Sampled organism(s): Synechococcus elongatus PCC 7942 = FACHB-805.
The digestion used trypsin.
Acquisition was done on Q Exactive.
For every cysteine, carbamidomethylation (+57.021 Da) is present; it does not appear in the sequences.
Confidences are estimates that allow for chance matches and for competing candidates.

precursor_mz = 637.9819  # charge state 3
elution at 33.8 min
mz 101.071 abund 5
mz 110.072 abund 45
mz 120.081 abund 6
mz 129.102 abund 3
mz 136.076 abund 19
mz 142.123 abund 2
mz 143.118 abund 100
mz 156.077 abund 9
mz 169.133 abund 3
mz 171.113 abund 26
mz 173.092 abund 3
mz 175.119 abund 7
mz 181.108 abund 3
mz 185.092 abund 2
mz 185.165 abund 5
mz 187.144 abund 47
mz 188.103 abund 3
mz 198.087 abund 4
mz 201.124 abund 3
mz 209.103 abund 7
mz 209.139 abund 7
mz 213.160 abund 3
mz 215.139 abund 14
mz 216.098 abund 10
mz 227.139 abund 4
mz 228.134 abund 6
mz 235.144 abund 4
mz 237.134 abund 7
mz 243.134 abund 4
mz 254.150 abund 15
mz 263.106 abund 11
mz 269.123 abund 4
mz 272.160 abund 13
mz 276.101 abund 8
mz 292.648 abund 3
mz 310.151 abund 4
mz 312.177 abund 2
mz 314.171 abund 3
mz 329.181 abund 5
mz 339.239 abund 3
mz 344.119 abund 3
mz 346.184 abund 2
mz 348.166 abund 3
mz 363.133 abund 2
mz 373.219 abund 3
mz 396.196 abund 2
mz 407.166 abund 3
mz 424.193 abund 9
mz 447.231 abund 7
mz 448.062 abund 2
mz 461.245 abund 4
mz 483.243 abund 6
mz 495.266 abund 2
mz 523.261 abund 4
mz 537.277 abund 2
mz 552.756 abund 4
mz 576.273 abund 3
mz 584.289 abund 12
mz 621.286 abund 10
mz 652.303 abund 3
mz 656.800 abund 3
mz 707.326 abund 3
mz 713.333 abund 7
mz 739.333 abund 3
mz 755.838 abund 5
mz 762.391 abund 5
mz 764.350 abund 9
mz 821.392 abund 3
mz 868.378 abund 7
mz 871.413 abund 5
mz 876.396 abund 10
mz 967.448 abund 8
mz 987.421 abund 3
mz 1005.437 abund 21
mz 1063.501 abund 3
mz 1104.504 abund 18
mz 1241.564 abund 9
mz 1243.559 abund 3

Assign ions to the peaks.
156.08  y1
312.18  y2
483.24  y4
584.29  y5
292.65  y5++
713.33  y6
876.40  y7
1005.44  y8
1104.50  y9
552.76  y9++
1241.56  y10
621.29  y10++
656.80  y11++
707.33  y12++
764.35  y13++
871.41  y15++
171.11  b2
272.16  b3
348.17  y6-H2O++
987.42  y8-H2O
755.84  y13-NH3++
254.15  b3-H2O
143.12  a2
173.09  int. TA
181.11  int. AH-CO
187.14  int. IT-CO
188.10  int. NT-CO
198.09  int. NT-H2O
209.10  int. AH
209.14  int. HV-CO
215.14  int. IT
216.10  int. NT
228.13  int. IN
237.13  int. HV
310.15  int. TAH
329.18  int. TIN
424.19  int. NTAH
110.07  immonium H
136.08  immonium Y

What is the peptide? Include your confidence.
GITINTAHVEYETGNRH [0.99]

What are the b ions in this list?
b2 and b3.

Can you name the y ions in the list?
y1, y2, y4, y5, y6, y7, y8, y9, y10, y11, y12, y13 and y15.

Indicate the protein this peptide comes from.
Elongation factor Tu (tuf, P33171), residues 60 to 76.

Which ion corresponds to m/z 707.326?
m/z 707.326 corresponds to y12++, i.e. the last 12 residues (TAHVEYETGNRH), charge 2+.